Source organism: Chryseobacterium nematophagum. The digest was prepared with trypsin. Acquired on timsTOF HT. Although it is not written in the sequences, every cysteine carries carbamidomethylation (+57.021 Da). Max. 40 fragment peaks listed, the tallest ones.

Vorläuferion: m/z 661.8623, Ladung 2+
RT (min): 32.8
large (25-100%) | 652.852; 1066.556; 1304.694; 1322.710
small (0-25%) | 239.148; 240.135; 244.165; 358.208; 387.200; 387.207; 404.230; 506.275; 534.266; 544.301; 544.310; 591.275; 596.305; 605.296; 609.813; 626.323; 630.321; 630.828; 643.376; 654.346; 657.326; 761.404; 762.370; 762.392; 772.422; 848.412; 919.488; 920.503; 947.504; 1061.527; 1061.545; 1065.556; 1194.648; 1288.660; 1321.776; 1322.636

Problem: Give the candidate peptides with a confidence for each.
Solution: QKFFEVSVNPK [99%]

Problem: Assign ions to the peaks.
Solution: 244.165 [y2], 358.208 [y3], 544.310 [y5], 643.376 [y6], 772.422 [y7], 919.488 [y8], 1066.556 [y9], 1194.648 [y10], 404.230 [b3], 239.148 [b2-H2O], 240.135 [b2-NH3], 387.200 [b3-NH3], 534.266 [b4-NH3], 761.404 [b6-H2O], 947.504 [b8-H2O], 1061.545 [b9-H2O], 652.852 [precursor-H2O 2+], 1322.710 [precursor]

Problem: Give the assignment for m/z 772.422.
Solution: Ion: y7. m/z: 772.422. Corresponds to the last 7 residues (EVSVNPK), charge 1+.

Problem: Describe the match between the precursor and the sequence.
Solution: We calculate m/z 661.8588, so the error is +5.3 ppm.